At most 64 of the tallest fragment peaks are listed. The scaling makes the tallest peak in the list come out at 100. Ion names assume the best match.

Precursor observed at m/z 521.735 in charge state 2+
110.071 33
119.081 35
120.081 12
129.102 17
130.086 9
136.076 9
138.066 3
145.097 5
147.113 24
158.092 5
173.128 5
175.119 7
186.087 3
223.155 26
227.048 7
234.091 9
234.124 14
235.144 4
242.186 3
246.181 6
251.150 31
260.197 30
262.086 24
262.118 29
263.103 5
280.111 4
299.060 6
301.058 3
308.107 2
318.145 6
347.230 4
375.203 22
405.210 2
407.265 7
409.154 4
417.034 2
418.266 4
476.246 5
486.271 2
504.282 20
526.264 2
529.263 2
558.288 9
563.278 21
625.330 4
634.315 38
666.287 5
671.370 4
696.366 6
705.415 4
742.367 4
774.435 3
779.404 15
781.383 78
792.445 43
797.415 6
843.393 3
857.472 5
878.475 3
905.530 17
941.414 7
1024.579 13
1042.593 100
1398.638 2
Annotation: y1 +R at 175.119 | y3 +TE at 405.210 | y4 +A at 476.246 | y5 +S at 563.278 | y6 +A at 634.315 | y7 +F at 781.383 | y8 +C[+57.0215] at 941.414 | b2 +TC[+57.0215] at 262.086 | b3 +F at 409.154 | y1-NH3 at 158.092 | a2 at 234.091 | imm. F at 120.081
Peptide matches:
1) TC[+57.0215]FASATER, 0.99
Calculated monoisotopic mass: 1041.4549 Da; Share of listed intensity explained: 25%; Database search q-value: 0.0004; Order not shown by the fragments: T7-E8

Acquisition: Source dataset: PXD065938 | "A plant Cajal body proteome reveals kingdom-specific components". Sample organism: Nicotiana benthamiana. Recorded for this sample: material: leaf nuclear fractions and isolated Cajal bodies; extract: fluorescence-activated sorted nuclei and particles, crosslink reversed; method: label-free, Orbitrap Exploris 480, top20 HCD; pooled peak list. The protease here was trypsin. The software merged each recognised isotope cluster into one peak at charge 1.